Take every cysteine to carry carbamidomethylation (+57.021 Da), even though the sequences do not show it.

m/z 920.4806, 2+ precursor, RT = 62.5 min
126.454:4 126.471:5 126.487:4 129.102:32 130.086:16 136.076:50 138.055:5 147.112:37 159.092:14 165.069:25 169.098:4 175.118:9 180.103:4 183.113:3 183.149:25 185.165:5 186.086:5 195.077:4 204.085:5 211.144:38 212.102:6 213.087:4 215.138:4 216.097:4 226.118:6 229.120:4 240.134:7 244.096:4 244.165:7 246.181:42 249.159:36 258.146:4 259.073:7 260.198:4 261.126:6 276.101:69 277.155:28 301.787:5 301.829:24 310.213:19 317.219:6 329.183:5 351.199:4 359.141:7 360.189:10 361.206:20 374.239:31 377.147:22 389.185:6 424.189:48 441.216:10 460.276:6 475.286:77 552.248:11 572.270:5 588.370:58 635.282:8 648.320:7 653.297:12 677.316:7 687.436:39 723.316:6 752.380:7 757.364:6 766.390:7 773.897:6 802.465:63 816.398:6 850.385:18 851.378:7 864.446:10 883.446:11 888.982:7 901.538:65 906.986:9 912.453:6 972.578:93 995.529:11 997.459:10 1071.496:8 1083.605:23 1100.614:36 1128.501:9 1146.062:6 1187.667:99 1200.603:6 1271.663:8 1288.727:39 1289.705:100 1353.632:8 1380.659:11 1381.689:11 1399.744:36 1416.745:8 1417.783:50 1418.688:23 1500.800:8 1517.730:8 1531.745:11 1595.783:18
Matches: {"YLM(+15.99)QTSQAVDVITGGIK": "near certain"}
Mods: oxidation on M3 | Precursor mass error: +1.0 ppm | Share of listed intensity explained: 61% | Backbone bonds with an ion: 15 of 16 | Measured neutral mass: 1838.947 Da | Residues whose order the peaks leave open: Y1-L2
Fragment assignments: y1 +K (147.112), y2 +I (260.198), y3 +G (317.219), y4 +G (374.239), y5 +T (475.286), y6 +I (588.370), y7 +V (687.436), y8 +D (802.465), y9 +V (901.538), y10 +A (972.578), y11 +Q (1100.614), y12 +S (1187.667), y13 +T (1288.727), y14 +Q (1416.745), b2 +YL (277.155), b3 +M(+15.99) (424.189), b4 +Q (552.248), b5 +T (653.297), y1-H2O (129.102), y1-NH3 (130.086), y11-NH3 (1083.605), y13-NH3 (1271.663), y14-NH3 (1399.744), y15-NH3++ (773.897), b3-CH4SO (360.189), b5-H2O (635.282), b6-NH3 (723.316), b7-H2O (850.385), a2 (249.159), internal IT (215.138), internal SQ (216.097), internal LM(+15.99) (261.126), internal M(+15.99)Q (276.101), internal ITGG (329.183), internal M(+15.99)QT-H2O (359.141), internal M(+15.99)QT (377.147), internal LM(+15.99)Q (389.185), immonium Y (136.076)

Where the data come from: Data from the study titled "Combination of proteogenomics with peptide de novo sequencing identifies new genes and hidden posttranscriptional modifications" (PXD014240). The sample under study is from Sordaria macrospora. The sample: strain: R19027 (wild type); genotype: wild type; genome: PRJNA391581; material: mycelium; time: 7 days; medium: BMM liquid medium; method: trypsin digestion, pH 8. Cleavage enzyme: trypsin.